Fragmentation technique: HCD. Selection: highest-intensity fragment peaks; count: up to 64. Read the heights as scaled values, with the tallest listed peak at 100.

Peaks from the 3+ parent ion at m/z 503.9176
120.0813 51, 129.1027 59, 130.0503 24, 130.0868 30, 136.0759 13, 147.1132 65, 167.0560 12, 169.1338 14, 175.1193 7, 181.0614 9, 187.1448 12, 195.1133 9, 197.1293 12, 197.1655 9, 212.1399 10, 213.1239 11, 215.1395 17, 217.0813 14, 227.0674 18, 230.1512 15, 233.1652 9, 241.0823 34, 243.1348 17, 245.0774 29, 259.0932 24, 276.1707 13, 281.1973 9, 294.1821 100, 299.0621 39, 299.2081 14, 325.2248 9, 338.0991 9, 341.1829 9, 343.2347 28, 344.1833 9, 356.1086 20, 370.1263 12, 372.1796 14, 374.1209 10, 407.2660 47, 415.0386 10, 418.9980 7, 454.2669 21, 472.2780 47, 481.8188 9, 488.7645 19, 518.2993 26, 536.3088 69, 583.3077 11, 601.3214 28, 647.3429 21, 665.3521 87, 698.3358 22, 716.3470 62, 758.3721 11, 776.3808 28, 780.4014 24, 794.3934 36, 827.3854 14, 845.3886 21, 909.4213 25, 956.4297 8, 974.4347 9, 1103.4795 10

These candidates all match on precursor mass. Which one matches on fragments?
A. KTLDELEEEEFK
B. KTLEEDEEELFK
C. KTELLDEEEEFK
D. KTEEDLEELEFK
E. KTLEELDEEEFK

Select B (KTLEEDEEELFK). Counting the matched b and y ions gives 4 for A, 15 for B, 4 for C, 9 for D and 7 for E.

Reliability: 99%
Peaks accounted for:
y2: 294.18
y5: 665.35
y4: 536.31
y1: 147.11
b6: 716.35
y1-H2O: 129.10
imm. F: 120.08
y3: 407.27
b4: 472.28
y6: 794.39
int. EE-H2O: 241.08
y1-NH3: 130.09
int. ED: 245.08
b5: 601.32
b3: 343.23
y6-H2O: 776.38
y4-H2O: 518.30
y7: 909.42
int. EE: 259.09
b6-H2O: 698.34
y5-H2O: 647.34
b4-H2O: 454.27
b7: 845.39
int. EED-H2O: 356.11
int. ED-H2O: 227.07
int. LE: 243.13
int. TL: 215.14
b2: 230.15
b7-H2O: 827.39
int. LEE: 372.18
int. ED-CO: 217.08
y2-H2O: 276.17
int. TL-H2O: 197.13
int. TL-CO: 187.14
b5-H2O: 583.31
b2-NH3: 213.12
b2-H2O: 212.14
b9: 1103.48
int. EED: 374.12
b3-H2O: 325.22
b8: 974.43
int. TLE: 344.18
b8-H2O: 956.43